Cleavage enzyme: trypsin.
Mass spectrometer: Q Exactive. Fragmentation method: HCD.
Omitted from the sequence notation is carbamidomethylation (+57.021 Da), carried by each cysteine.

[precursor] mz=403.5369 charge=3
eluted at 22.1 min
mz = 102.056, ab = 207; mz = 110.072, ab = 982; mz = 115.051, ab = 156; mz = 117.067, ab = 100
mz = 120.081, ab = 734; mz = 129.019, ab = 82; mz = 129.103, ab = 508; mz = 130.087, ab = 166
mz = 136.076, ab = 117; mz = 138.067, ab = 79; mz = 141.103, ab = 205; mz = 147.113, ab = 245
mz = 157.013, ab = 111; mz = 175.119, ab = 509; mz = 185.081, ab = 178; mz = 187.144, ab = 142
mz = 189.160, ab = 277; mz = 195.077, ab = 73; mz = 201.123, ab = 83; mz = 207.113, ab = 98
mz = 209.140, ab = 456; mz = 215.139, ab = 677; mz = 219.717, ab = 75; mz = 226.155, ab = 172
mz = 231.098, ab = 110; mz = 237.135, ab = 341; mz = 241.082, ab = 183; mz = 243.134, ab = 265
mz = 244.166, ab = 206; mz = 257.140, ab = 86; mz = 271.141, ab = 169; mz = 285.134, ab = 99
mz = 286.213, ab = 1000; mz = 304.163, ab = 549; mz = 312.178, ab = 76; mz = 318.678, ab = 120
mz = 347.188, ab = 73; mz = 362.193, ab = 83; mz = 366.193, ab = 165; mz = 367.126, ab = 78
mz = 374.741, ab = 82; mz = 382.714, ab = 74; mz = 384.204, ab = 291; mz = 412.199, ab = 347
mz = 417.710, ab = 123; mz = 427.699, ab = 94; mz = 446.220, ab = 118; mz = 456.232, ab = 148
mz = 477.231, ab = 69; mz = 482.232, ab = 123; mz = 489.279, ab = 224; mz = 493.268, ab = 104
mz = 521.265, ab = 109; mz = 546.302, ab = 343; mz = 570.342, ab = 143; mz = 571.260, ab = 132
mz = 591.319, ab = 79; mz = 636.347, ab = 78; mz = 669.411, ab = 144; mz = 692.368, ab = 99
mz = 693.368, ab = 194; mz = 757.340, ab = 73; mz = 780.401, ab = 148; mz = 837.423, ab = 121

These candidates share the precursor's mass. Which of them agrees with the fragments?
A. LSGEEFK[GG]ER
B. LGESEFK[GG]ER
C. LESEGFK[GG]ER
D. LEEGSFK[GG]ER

Result: D, LEEGSFK[GG]ER.

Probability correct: 0.99
Peaks accounted for:
imm(E) 102.06
imm(F) 120.08
y1 175.12
a2 215.14
b2 243.13
y2 304.16
y4^2+ 347.19
y3 546.30
y4 693.37
y5 780.40
y6 837.42